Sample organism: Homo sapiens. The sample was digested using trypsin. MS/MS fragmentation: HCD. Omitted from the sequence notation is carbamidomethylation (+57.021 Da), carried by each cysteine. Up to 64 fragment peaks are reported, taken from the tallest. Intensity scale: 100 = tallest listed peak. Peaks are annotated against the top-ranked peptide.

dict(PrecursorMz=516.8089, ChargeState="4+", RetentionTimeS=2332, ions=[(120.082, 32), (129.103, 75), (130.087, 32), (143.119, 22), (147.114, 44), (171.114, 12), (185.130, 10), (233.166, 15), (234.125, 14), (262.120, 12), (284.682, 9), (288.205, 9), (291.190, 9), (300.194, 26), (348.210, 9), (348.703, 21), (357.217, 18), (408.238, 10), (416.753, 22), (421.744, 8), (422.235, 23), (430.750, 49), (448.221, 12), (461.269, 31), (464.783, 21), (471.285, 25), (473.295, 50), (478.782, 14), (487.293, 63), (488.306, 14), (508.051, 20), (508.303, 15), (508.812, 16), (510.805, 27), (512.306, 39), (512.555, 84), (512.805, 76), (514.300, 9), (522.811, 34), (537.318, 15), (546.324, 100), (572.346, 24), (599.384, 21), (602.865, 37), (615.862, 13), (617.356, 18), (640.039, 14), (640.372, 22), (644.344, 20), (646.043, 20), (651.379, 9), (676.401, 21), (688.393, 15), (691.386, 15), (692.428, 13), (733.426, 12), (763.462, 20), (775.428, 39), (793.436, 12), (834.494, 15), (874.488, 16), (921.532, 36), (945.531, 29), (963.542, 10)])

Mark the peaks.
147.114 is y1+, 692.428 is y5+, 763.462 is y6+, 834.494 is y7+, 921.532 is y8+, 461.269 is y8++, 510.805 is y9++, 546.324 is y10++, 602.865 is y11++, 676.401 is y12++, 733.426 is y13++, 471.285 is b3+, 599.384 is b4+, 300.194 is b4++, 357.217 is b5++, 430.750 is b6++, 487.293 is b7++, 522.811 is b8++, 572.346 is b9++, 615.862 is b10++, 651.379 is b11++, 640.039 is b16+++, 129.103 is y1-H2O+, 130.087 is y1-NH3+, 537.318 is y10-H2O++, 291.190 is b4-H2O++, 348.210 is b5-H2O++, 348.703 is b5-NH3++, 421.744 is b6-H2O++, 422.235 is b6-NH3++, 478.782 is b7-NH3++, 514.300 is b8-NH3++, 512.306 is prec-H2O++++, 512.555 is prec-NH3++++, 143.119 is int. AV-CO, 171.114 is int. AV, 185.130 is int. IA, 234.125 is int. NF-CO, 262.120 is int. NF, 120.082 is F immonium, 512.805 is prec-NH3++++ isotope, 640.372 is b16+++ isotope

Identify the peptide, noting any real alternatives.
RWKKNFIAVSAANRFKK
ID confidence: 0.99

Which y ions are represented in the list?
y1, y5, y6, y7, y8, y9, y10, y11, y12 and y13.